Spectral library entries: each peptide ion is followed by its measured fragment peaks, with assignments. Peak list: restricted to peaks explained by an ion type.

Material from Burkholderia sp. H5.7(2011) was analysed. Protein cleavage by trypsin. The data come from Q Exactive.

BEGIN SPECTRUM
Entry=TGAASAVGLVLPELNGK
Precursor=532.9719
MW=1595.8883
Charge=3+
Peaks
129.102 : 6% <y1-H2O>
131.081 : 2% <a2>
159.077 : 8% <b2>
185.165 : 6% <internal-LV-CO>
199.108 : 4% <internal-PE-CO>
204.135 : 4% <y2>
212.104 : 2% <b3-H2O>
213.161 : 2% <internal-LV>
227.104 : 10% <internal-PE>
230.114 : 6% <b3>
270.180 : 4% <internal-VGL>
283.140 : 4% <b4-H2O>
301.150 : 7% <b4>
318.177 : 15% <y3>
329.182 : 34% <y6++>
340.190 : 7% <internal-LPE>
370.170 : 5% <b5-H2O>
385.724 : 2% <y7++>
414.233 : 5% <y4-NH3>
431.263 : 15% <y4>
441.209 : 8% <b6-H2O>
454.230 : 7% <internal-PELN>
459.219 : 6% <b6>
511.255 : 2% <internal-PELNG>
540.275 : 6% <b7-H2O>
558.287 : 6% <b7>
560.305 : 8% <y5>
597.299 : 19% <b8-H2O>
615.309 : 17% <b8>
639.349 : 9% <y6-H2O>
640.335 : 8% <y6-NH3>
657.358 : 100% <y6>
700.401 : 4% <a9>
710.384 : 15% <b9-H2O>
728.395 : 17% <b9>
753.417 : 4% <y7-NH3>
770.443 : 24% <y7>
809.450 : 2% <b10-H2O>
827.455 : 4% <b10>
869.512 : 8% <y8>
1039.607 : 2% <y10>
END SPECTRUM
Assignment confidence: very high